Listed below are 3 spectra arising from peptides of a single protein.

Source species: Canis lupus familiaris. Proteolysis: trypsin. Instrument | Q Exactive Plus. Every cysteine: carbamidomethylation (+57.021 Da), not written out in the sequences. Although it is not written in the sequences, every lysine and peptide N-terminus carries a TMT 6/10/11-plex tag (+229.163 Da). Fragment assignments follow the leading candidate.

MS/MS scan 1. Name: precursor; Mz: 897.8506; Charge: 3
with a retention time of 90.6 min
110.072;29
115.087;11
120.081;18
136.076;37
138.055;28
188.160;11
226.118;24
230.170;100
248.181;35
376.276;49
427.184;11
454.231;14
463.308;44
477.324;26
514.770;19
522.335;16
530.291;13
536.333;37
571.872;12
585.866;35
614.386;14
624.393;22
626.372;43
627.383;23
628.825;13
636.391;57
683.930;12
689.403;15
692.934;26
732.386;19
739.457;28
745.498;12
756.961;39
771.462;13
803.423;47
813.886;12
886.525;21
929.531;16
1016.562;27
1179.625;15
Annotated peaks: 376.276 is y1; 477.324 is y2; 624.393 is y3; 771.462 is y4; 929.531 is y6; 1016.562 is y7; 1179.625 is y8; 745.498 is b3; 536.333 is b6^2+; 585.866 is b7^2+; 636.391 is b8^2+; 692.934 is b9^2+; 756.961 is b10^2+; 627.383 is b8-H2O^2+; 683.930 is b9-H2O^2+; 120.081 is imm. F; 136.076 is imm. Y; 230.170 is whole tag
Potential peptides:
- TGKPTQVTIQYSGTFFTK, 0.99

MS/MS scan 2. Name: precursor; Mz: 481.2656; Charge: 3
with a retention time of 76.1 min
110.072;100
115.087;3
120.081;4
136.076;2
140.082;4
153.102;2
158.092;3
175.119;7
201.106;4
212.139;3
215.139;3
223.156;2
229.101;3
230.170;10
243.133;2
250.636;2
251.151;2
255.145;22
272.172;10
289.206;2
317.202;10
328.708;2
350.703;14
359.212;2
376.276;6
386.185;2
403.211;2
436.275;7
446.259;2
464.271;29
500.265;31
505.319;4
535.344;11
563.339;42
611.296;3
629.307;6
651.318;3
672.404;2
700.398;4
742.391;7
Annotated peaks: 175.119 is y1; 272.172 is y2; 403.211 is y3; 500.265 is y4; 250.636 is y4^2+; 629.307 is y5; 742.391 is y6; 317.202 is b1; 464.271 is b2; 563.339 is b3; 700.398 is b4; 350.703 is b4^2+; 158.092 is y1-NH3; 255.145 is y2-NH3; 386.185 is y3-NH3; 611.296 is y5-H2O; 446.259 is b2-H2O; 289.206 is a1; 436.275 is a2; 535.344 is a3; 672.404 is a4; 201.106 is int. PM-CO; 215.139 is int. LE-CO; 223.156 is int. HL-CO; 229.101 is int. PM; 243.133 is int. LE; 251.151 is int. HL; 110.072 is imm. H; 120.081 is imm. F; 230.170 is whole tag
Potential peptides:
- SFVHLEPMPR, 0.99

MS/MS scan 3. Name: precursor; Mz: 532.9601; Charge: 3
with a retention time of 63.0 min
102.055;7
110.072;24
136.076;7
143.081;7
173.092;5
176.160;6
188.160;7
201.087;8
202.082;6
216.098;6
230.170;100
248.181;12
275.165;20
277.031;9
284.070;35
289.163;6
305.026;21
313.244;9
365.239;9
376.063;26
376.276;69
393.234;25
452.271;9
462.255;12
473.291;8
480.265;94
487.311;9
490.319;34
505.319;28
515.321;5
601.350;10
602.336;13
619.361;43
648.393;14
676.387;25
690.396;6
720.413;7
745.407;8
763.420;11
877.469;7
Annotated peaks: 376.276 is y1; 505.319 is y2; 619.361 is y3; 720.413 is y4; 393.234 is b1; 480.265 is b2; 676.387 is b4; 763.420 is b5; 877.469 is b6; 487.311 is y2-H2O; 601.350 is y3-H2O; 602.336 is y3-NH3; 462.255 is b2-H2O; 745.407 is b5-H2O; 365.239 is a1; 452.271 is a2; 648.393 is a4; 202.082 is int. SN; 216.098 is int. NT; 102.055 is imm. E; 136.076 is imm. Y; 230.170 is whole tag
Potential peptides:
- YSPVSNTNEK, 0.99

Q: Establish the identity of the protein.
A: Alpha-2-macroglobulin (A2M, A0A8C0PDB0).

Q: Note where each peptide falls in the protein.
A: SFVHLEPMPR (457-466), YSPVSNTNEK (657-666), TGKPTQVTIQYSGTFFTK (1273-1290).

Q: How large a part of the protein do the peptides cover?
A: The sequence coverage is 38 of 1475 residues, equal to 3%.